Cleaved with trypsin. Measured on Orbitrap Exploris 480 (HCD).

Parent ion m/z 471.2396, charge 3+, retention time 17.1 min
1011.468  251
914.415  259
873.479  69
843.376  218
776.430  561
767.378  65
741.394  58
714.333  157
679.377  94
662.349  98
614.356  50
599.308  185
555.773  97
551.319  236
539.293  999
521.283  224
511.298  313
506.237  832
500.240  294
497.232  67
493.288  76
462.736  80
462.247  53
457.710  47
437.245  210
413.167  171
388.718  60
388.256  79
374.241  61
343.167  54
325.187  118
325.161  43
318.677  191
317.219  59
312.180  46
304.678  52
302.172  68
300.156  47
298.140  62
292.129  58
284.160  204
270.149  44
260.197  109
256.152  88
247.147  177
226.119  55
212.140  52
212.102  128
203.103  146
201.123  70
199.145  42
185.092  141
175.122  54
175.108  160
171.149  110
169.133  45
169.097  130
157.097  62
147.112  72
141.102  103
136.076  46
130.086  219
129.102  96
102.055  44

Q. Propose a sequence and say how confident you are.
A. TTVVPAEDVGMHR (firm)

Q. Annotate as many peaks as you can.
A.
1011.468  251 y9
914.415  259 y8
873.479  69 ?
843.376  218 y7
776.430  561 ?
767.378  65 ?
741.394  58 ?
714.333  157 y6
679.377  94 ?
662.349  98 ?
614.356  50 ?
599.308  185 y5
555.773  97 y10^2+
551.319  236 b6-H2O
539.293  999 ?
521.283  224 ?
511.298  313 ?
506.237  832 y9^2+
500.240  294 y4
497.232  67 y9-H2O^2+
493.288  76 ?
462.736  80 ?
462.247  53 ?
457.710  47 y8^2+
437.245  210 ?
413.167  171 int PAED
388.718  60 ?
388.256  79 ?
374.241  61 ?
343.167  54 ?
325.187  118 ?
325.161  43 ?
318.677  191 ?
317.219  59 ?
312.180  46 y2
304.678  52 ?
302.172  68 b3
300.156  47 y5^2+
298.140  62 int PAE
292.129  58 ?
284.160  204 b3-H2O
270.149  44 ?
260.197  109 ?
256.152  88 ?
247.147  177 ?
226.119  55 ?
212.140  52 ?
212.102  128 ?
203.103  146 b2
201.123  70 ?
199.145  42 ?
185.092  141 b2-H2O
175.122  54 y1
175.108  160 a2
171.149  110 ?
169.133  45 ?
169.097  130 ?
157.097  62 ?
147.112  72 ?
141.102  103 ?
136.076  46 ?
130.086  219 ?
129.102  96 ?
102.055  44 immonium E
Looks chimeric with: EGRPVPPQYAGLK, 3+, precursor 471.26. Ions: y1 147.112, y2 260.197, y3 317.219, y4 388.256, b5 539.293, y6 679.377, y7 776.430, y8 873.479